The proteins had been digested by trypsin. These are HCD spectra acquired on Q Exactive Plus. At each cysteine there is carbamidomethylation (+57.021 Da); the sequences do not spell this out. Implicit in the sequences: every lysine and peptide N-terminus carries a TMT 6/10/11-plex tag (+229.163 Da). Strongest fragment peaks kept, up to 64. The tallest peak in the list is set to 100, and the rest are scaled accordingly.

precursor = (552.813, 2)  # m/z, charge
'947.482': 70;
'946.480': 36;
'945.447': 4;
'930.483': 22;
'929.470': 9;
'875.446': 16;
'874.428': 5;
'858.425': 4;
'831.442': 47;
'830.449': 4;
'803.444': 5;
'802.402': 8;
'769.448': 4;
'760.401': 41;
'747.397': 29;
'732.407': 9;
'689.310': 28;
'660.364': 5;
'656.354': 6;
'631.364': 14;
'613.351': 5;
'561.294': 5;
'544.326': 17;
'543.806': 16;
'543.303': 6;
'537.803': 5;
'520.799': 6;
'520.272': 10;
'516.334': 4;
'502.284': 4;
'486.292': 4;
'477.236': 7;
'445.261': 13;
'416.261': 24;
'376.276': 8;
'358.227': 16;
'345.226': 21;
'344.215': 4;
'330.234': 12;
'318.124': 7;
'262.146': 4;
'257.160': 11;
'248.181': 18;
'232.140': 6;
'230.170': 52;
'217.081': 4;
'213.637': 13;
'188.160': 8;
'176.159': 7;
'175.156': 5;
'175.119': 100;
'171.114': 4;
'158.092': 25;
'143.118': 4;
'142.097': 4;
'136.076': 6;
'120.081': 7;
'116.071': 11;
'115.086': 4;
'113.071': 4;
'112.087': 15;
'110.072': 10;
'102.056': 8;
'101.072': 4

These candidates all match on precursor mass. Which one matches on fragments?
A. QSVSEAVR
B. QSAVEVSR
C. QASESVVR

Final answer: A, QSVSEAVR. Count of matched b and y ions: 11 for A, 6 for B and 4 for C.

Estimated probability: 99%
Peak assignments: y1 175.119 | whole tag 230.170 | b6 831.442 | b5 760.401 | y7 747.397 | y1-NH3 158.092 | y3 345.226 | b3 544.326 | prec-H2O++ 543.806 | b1 358.227 | R-NH3 immonium 112.087 | b4 631.364 | b2 445.261 | a1 330.234 | y2-NH3 257.160 | a5 732.407 | E immonium 102.056 | y5 561.294 | a6 803.444 | b4-H2O 613.351 | y6 660.364 | Q immonium 101.072 | a3 516.334 | int AV 171.114 | int AV-CO 143.118 | int SE 217.081